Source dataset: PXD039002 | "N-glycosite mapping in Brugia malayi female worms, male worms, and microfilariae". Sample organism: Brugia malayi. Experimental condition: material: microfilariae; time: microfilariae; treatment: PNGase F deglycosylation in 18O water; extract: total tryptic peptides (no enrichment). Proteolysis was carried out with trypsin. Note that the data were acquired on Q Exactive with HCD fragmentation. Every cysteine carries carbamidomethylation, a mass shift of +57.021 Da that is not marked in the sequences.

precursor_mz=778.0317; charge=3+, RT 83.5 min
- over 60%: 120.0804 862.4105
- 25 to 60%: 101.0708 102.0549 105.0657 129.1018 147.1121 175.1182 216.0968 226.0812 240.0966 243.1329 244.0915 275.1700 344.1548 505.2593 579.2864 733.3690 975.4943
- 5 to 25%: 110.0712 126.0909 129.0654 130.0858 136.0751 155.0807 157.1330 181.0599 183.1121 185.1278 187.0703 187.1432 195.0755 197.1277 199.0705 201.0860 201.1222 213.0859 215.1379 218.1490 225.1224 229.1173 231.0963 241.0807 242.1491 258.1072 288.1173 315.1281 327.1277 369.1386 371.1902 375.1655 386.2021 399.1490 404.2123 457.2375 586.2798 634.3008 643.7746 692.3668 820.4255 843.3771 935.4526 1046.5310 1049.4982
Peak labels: Imm-Q 101.07 | Imm-E 102.05 | y1-H2O 129.10 | y1-NH3 130.09 | y1 147.11 | b2-NH3 199.07 | y2-NH3 201.12 | b2 216.10 | y2 218.15 | int(EGA-H2O) 240.10 | int(EGA) 258.11 | y3 275.17 | int(TEG) 288.12 | int(AEN) 315.13 | b3-NH3 327.13 | b3 344.15 | int(QLE) 371.19 | y4-H2O 386.20 | y4 404.21 | b4 457.24 | y5 505.26 | y11-H2O++ 579.29 | b5 586.28 | y6 634.30 | y7 733.37 | b7 843.38 | y8 862.41 | y9 975.49 | y10 1046.53
First choice: SQQLEQEAENEAIEVETEGAK
Posterior probability: 0.99
Alternative assignments: none close
Theoretical neutral mass: 2331.0714 Da
Precursor mass error: +0.8 ppm
Share of listed intensity explained: 52%
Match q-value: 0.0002
Protein: BMA-PAT-6 (bma-pat-6, A0A1U7F474)
Taxon: Brugia malayi
Neutral mass: 2331.073 Da
Residues the ladder does not order: S1-Q2, Q6-E7, A8-E11